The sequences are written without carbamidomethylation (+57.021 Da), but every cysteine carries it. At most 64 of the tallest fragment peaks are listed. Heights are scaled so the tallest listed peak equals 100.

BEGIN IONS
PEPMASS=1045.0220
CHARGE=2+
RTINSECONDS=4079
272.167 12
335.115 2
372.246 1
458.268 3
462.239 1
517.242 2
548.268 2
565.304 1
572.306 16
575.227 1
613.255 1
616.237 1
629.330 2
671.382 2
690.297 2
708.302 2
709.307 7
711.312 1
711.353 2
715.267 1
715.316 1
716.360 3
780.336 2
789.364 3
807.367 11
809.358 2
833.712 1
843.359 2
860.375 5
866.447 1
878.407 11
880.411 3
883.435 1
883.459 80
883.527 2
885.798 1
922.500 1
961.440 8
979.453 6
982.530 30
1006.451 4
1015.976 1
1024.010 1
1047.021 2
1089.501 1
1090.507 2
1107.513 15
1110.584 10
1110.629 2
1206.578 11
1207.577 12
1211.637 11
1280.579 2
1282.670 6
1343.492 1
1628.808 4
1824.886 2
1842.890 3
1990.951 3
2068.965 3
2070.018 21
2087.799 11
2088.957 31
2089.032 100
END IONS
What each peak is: 272.167 is y2 +PR | 458.268 is y4 +SV | 572.306 is y5 +N | 671.382 is y6 +V | 883.459 is y8 +PD | 982.530 is y9 +V | 1110.584 is y10 +Q | 1211.637 is y11 +T | 1282.670 is y12 +A | 1628.808 is y15 +SCV | 1842.890 is y17 +VD | 548.268 is b5 | 708.302 is b6 +C | 807.367 is b7 +V | 878.407 is b8 +A | 979.453 is b9 +T | 1107.513 is b10 +Q | 1206.578 is b11 +V | 866.447 is y8-NH3 | 1824.886 is y17-H2O | 690.297 is b6-H2O | 789.364 is b7-H2O | 961.440 is b9-H2O | 1089.501 is b10-H2O | 2089.032 is parent | 1207.577 is b11+i
Candidate: VFVDSCVATQVPDVNSVPR
Assignment confidence: 99%
Elemental formula: C90H145N25O30S | Calculated mass: 2088.0310 Da | Bonds covered: 13 of 18 | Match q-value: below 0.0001 | Order not shown by the fragments: V1-F2, V3-D4, P12-D13, S16-V17, P18-R19

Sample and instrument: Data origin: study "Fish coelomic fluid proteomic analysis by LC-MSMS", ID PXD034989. Peptides were generated by digestion with trypsin. Recorded on timsTOF Pro.